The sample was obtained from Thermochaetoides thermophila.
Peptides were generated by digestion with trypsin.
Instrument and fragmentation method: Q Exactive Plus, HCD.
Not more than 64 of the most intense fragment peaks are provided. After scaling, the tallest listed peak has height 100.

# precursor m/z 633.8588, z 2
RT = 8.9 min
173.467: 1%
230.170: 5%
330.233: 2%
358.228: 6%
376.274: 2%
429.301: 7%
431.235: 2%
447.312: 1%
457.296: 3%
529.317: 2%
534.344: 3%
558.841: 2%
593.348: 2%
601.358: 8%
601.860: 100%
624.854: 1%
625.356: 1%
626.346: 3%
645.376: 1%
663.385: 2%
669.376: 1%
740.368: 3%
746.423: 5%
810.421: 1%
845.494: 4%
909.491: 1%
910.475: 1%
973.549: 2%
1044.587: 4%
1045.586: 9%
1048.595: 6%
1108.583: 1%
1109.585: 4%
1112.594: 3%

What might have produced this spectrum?
1. (+229.16)-QVM(+15.99)ESAK(+229.16), 99%

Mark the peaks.
tag ion 230.170; a1 330.233; b1 358.228; y1 376.274; a2 429.301; y2 447.312; b2 457.296; y3 534.344; prec-CH4SO²⁺ 601.860; prec-H2O²⁺ 624.854; prec-H2O²⁺ isotope 625.356; y4-H2O 645.376; y4 663.385; b4-CH4SO 669.376; y5-CH4SO 746.423; y5 810.421; y6-CH4SO 845.494; y6 909.491
Probably mixed in: (+229.16)-EGIPPDQQR [z=2] - y3 431.235; b3 529.317; y6 740.368; y8 910.475